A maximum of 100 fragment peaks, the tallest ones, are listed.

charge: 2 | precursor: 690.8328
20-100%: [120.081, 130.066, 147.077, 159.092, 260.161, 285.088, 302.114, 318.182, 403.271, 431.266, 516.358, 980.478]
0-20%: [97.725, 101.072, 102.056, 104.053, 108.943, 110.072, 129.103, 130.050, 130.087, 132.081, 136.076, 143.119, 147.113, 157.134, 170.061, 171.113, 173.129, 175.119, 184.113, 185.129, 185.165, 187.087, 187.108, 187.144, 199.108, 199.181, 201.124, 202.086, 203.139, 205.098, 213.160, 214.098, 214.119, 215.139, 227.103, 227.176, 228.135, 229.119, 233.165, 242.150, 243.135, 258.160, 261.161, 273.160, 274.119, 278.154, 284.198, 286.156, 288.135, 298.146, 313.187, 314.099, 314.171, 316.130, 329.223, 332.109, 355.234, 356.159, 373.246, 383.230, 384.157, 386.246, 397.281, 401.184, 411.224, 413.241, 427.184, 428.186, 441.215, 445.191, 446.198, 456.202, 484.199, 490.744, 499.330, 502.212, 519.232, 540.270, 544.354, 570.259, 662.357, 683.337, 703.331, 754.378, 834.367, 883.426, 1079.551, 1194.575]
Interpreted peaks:
| m/z | ion |
|---|---|
| 147.113 | y1 +K |
| 278.154 | y2 +M |
| 441.215 | y3 +Y |
| 570.259 | y4 +E |
| 683.337 | y5 +I |
| 754.378 | y6 +A |
| 883.426 | y7 +E |
| 980.478 | y8 +P |
| 490.744 | y8^2 |
| 1079.551 | y9 +V |
| 540.270 | y9^2 |
| 1194.575 | y10 +D |
| 302.114 | b2 +WD |
| 401.184 | b3 +V |
| 129.103 | y1-H2O |
| 130.087 | y1-NH3 |
| 274.119 | a2 |
| 314.171 | EAI internal |
| 411.224 | PEAI internal |
| 703.331 | PEAIEY internal |
| 102.056 | Imm-E |
| 104.053 | Imm-M |
| 136.076 | Imm-Y |
| 159.092 | Imm-W |
Putative peptide: WDVPEAIEYMK
Confidence in the match: secure
Modified residues: none; Formula: C64H93N13O19S; Intensity explained: 32%; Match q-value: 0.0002; From protein: Mitochondrial enolase superfamily member 1 (NEMVEDRAFT_v1g157829, A7RF96); Order not shown by the fragments: none

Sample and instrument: Sample: Nematostella vectensis. Recorded for this sample: material: whole polyps (3 females pooled); strain: North Carolina population; treatment: control (20 °C, normal conditions). Proteins were proteolysed with trypsin. Mass spectrometer Q Exactive, fragmentation HCD.